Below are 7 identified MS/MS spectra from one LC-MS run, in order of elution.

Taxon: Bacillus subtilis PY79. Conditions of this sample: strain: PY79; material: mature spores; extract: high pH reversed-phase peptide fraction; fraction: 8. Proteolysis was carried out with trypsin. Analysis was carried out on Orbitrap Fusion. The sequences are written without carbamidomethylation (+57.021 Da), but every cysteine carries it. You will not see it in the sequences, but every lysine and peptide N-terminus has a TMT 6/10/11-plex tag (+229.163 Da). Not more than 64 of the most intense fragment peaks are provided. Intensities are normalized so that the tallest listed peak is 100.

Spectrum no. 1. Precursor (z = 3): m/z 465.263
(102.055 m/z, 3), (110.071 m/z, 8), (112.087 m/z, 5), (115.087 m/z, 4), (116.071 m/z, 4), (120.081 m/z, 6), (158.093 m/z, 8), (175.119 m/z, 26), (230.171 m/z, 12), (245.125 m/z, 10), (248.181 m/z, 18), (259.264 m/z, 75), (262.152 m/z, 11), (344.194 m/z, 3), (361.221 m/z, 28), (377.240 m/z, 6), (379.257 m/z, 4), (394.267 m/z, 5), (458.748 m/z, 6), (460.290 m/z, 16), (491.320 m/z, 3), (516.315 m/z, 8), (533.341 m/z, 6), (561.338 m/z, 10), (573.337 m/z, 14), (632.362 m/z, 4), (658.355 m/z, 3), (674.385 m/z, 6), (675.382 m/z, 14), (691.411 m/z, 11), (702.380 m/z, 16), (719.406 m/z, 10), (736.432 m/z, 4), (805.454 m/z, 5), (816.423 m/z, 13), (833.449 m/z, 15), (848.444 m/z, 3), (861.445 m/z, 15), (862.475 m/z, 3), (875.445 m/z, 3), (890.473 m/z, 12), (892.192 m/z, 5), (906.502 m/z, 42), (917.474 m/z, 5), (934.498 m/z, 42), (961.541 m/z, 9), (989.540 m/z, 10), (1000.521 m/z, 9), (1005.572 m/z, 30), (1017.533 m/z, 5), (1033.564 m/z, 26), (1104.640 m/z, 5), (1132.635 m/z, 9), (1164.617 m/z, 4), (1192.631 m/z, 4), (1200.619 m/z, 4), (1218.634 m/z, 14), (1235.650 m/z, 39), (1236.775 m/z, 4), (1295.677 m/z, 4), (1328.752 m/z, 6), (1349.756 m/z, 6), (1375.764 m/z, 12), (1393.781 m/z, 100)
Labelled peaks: prec 1393.781; a6 906.502; b6 934.498; a7 1005.572; y3 361.221; b7 1033.564; y1 175.119; y4 460.290; b4-17 702.380; b5 833.449; y8 861.445; b3-17 573.337; y6 675.382; b5-17 816.423; tag ion 230.171; a4 691.411; y2 262.152; y2-17 245.125; b4 719.406; y5 561.338; y9-17 1000.521; b8 1132.635; y1-17 158.093; b2-17 516.315; b2 533.341; b1 377.240; Imm-F 120.081; b6-18^2+ 458.748; b6-17 917.474; Imm-R-17 112.087; a5 805.454; a8 1104.640; Imm-E 102.055; y3-17 344.194; y6-17 658.355
Top candidate: FRGENTVVSR [99%]
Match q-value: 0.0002; Order not fixed by the main ion series: G3-E4

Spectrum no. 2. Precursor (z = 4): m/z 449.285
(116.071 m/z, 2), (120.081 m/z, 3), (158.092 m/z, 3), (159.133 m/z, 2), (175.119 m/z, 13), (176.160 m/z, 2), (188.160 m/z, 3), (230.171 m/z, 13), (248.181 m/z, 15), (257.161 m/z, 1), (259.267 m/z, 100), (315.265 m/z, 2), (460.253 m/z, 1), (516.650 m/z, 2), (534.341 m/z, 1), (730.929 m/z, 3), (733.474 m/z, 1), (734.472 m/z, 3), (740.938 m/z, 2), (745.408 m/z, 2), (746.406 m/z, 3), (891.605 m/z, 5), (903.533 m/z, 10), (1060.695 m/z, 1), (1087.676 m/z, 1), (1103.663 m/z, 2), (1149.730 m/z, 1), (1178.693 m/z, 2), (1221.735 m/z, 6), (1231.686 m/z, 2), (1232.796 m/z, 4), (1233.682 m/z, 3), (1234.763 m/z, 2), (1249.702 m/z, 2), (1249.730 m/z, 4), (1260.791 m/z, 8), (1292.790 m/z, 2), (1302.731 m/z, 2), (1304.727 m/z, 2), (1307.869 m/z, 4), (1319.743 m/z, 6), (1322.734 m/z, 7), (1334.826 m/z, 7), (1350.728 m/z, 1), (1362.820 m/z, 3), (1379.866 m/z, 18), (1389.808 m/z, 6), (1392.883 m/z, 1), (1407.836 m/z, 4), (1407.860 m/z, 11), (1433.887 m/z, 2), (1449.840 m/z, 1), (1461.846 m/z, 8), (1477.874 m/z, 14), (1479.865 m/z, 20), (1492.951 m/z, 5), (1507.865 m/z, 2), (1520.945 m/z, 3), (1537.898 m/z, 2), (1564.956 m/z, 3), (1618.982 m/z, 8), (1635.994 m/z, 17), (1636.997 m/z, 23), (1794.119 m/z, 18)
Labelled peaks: a6 1379.866; prec 1794.119; tag ion 230.171; y1 175.119; b6 1407.860; b4 903.533; b5 1260.791; a7 1492.951; y5 891.605; a5 1232.796; b7 1520.945; y1-17 158.092; Imm-F 120.081; y8-17 1433.887; y2-17 257.161; y4 534.341
Top candidate: NKSDKFIVR [90%]
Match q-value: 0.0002; Order not fixed by the main ion series: N1-D4

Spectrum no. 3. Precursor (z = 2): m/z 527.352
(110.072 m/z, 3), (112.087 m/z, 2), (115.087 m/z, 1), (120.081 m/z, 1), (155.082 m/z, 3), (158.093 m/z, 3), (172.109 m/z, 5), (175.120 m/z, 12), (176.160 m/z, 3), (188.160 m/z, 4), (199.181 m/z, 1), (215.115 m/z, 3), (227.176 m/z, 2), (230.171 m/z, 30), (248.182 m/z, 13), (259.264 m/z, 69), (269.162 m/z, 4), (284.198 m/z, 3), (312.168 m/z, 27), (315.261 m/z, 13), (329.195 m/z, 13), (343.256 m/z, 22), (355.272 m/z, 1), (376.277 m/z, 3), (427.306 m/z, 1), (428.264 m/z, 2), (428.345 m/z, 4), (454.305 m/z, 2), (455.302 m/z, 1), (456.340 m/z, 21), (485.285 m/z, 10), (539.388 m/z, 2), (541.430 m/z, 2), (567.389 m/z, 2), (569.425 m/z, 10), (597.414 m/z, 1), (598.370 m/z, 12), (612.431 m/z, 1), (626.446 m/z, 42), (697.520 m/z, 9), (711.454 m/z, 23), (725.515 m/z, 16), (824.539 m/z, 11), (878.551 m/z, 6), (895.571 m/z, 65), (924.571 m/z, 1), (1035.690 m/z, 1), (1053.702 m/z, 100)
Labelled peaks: prec 1053.702; b4 626.446; tag ion 230.171; y3-17 312.168; y7 711.454; b1 343.256; b2 456.340; b5 725.515; y3 329.195; a1 315.261; y1 175.120; y6 598.370; y5 485.285; b3 569.425; a5 697.520; a2 428.345; y1-17 158.093; y2-17 215.115; LIG internal 284.198; a3 541.430; y4 428.264; Imm-R-17 112.087
Top candidate: LLIGVPGR [99%]
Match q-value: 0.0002; Order not fixed by the main ion series: P6-G7

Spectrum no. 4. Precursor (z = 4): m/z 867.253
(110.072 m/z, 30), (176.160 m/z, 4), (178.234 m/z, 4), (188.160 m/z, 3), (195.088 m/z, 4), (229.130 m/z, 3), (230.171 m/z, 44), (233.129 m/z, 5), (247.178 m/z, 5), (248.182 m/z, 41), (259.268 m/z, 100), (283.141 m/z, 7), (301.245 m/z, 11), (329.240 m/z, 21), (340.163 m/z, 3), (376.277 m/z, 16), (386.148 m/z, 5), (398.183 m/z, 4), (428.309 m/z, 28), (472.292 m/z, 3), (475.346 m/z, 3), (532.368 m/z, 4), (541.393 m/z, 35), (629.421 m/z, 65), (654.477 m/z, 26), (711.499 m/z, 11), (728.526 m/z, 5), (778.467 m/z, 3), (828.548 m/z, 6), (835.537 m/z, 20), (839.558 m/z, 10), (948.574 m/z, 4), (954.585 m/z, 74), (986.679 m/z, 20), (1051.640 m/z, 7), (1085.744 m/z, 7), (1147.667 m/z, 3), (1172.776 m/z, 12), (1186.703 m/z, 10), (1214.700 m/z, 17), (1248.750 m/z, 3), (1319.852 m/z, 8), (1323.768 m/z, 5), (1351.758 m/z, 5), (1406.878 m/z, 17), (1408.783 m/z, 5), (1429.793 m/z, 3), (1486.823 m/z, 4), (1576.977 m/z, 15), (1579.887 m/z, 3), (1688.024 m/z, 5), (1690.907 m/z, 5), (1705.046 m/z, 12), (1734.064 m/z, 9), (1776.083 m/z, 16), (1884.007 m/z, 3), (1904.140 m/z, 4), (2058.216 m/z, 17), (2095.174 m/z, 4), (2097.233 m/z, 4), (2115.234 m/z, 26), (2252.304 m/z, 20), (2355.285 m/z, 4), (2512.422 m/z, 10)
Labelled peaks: b7 954.585; y4 629.421; tag ion 230.171; b3 541.393; Imm-H 110.072; b2 428.309; b4 654.477; y17 2115.234; b1 329.240; y5 986.679; y18 2252.304; y9 1406.878; b9 1214.700; y16 2058.216; y1 376.277; y13 1776.083; y11 1576.977; y12 1705.046; y7 1172.776; b5 711.499; a1 301.245; a9 1186.703; b6 839.558; y20 2512.422; y8 1319.852; PGQ internal 283.141; b8 1051.640; y6 1085.744; b11 1408.783; a10 1323.768; b14 1690.907; y12-17 1688.024; b10 1351.758; PYH internal 398.183; y17-18 2097.233; HG internal 195.088; y14 1904.140; y3 532.368; GPGQ internal 340.163; y2 475.346
Top candidate: VVILGQDPYHGPGQAQGLSFSVKPGVK [99%]
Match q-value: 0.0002; Order not fixed by the main ion series: P12-G13, G17-L18

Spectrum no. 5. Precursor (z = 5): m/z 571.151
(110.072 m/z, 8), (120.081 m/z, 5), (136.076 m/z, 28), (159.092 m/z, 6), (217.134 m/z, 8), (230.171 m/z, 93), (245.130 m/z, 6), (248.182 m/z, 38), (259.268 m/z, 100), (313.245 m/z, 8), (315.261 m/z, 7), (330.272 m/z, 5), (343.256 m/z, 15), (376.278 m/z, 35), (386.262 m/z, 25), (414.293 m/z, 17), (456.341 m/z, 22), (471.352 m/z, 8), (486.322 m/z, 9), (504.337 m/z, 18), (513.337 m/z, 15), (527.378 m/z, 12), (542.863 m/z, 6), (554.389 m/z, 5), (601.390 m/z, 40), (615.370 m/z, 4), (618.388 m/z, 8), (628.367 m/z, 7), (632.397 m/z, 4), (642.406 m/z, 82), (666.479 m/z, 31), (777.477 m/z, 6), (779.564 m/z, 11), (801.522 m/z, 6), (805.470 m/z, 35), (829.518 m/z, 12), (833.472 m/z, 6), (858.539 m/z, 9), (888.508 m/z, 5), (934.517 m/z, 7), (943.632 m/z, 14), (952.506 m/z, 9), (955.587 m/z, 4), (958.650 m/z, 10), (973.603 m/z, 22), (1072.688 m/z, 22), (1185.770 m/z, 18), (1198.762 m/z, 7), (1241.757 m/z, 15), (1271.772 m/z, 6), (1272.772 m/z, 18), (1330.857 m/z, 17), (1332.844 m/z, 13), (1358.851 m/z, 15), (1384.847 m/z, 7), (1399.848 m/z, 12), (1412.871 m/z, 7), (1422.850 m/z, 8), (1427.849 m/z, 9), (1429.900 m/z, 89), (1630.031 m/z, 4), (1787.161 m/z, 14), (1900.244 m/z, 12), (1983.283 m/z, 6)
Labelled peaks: tag ion 230.171; y8 1429.900; b4 642.406; y3 601.390; b5 805.470; y1 376.278; Imm-Y 136.076; y5 1072.688; y6 1185.770; y2 504.337; b2 414.293; b8-64 1358.851; b1 343.256; y9 1787.161; y7 1332.844; PFINK internal 829.518; y10 1900.244; b3 527.378; y4 958.650; b6 952.506; PF-28 internal 217.134; b8 1422.850; M(+15.99)LK internal 618.388; LK internal 471.352; a1 315.261; y8-17 1412.871; y11-64 1983.283; PF internal 245.130; a5 777.477; Imm-F 120.081; b6-64 888.508
Top candidate: IALDYM(+15.99)LKPFINKPQK [99%]
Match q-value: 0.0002; Order not fixed by the main ion series: none
Probable second peptide in the scan: LIPLITGGSQQK/3 at m/z 571.69, with b2 456.341; y3 632.397; b4 666.479; b5 779.564; y6 833.472; y7 934.517

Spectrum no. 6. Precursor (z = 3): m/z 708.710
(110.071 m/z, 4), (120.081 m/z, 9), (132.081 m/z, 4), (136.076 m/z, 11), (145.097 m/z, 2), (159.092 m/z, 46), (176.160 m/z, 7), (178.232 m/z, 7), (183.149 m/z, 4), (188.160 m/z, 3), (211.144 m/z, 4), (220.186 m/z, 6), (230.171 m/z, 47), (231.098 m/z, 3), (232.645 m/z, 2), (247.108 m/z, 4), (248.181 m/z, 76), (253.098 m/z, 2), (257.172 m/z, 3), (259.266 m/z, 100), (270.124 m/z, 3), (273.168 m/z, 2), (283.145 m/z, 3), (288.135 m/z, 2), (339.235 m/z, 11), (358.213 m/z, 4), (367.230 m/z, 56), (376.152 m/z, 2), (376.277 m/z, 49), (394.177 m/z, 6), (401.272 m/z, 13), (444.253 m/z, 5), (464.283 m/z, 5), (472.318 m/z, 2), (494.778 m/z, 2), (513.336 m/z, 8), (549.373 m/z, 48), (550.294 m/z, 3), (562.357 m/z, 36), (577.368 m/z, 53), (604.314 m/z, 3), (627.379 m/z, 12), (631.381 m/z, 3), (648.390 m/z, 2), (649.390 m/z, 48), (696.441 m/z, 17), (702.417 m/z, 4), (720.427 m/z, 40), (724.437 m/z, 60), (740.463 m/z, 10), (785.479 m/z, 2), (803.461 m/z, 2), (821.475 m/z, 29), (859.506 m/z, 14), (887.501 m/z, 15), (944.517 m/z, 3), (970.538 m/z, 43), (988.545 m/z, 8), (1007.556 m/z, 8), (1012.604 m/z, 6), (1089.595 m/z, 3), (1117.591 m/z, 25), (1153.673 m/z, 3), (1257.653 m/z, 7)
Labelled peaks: b4 724.437; b1 367.230; b3 577.368; y1 376.277; y3 649.390; a3 549.373; tag ion 230.171; Imm-W 159.092; b6-18 970.538; y4 720.427; y2 562.357; y5 821.475; b7 1117.591; a4 696.441; b5 887.501; a5 859.506; a1 339.235; Imm-Y 136.076; Imm-F 120.081; y6 1007.556; b6 988.545; b2 464.283; b5^2+ 444.253; Imm-H 110.071; PLF internal 358.213; PL internal 211.144; y4-18 702.417; PL-28 internal 183.149; TE internal 231.098; a7 1089.595; WT-18 internal 270.124; b7-18^2+ 550.294; y3-18 631.381; b6^2+ 494.778; b2^2+ 232.645; WT internal 288.135; y2-17^2+ 273.168; y5-18 803.461
Top candidate: HPLFYTEWTASWK [90%]
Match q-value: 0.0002; Order not fixed by the main ion series: none

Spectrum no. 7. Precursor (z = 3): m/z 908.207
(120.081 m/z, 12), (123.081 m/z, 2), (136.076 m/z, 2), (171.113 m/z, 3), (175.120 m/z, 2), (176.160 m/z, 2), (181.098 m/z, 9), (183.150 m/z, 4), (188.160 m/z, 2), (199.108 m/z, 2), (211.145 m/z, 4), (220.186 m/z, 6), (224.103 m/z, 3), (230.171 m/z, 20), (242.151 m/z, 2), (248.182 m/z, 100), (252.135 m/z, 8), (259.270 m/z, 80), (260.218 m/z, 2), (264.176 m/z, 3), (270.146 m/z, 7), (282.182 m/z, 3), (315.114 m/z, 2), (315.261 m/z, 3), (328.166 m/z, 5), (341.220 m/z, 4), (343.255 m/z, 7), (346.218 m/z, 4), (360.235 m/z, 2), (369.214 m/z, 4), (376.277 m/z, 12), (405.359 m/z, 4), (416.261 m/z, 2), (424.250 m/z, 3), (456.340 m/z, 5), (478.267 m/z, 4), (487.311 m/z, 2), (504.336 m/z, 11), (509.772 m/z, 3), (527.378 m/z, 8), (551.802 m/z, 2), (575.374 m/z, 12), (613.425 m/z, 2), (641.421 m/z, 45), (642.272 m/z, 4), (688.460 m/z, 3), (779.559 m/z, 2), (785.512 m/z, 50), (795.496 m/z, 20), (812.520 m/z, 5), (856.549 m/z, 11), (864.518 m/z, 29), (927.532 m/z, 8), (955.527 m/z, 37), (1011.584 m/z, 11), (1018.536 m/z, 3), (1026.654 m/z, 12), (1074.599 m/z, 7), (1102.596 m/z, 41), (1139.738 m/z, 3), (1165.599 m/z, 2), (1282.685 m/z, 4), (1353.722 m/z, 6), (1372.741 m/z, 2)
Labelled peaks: y5 785.512; b4 641.421; b8 1102.596; b7 955.527; tag ion 230.171; b6 795.496; y8 1026.654; y3 575.374; Imm-F 120.081; y1 376.277; y6 856.549; y2 504.336; PT-18 internal 181.098; PTA-18 internal 252.135; b3 527.378; a7 927.532; a8 1074.599; b1 343.255; PTA internal 270.146; b11-18 1353.722; b2 456.340; b10-18 1282.685; PTAV internal 369.214; PL internal 211.145; PL-28 internal 183.150; y9 1139.738; a1 315.261; LAP internal 282.182; y4 688.460; AV internal 171.113; PT internal 199.108; a4 613.425; GLA internal 242.151; PGC internal 315.114; y2-17 487.311
Top candidate: LIANPGCFPTAVLLGLAPLAQK [99%]
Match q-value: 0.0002; Order not fixed by the main ion series: P5-G6, P9-L13, G15-L16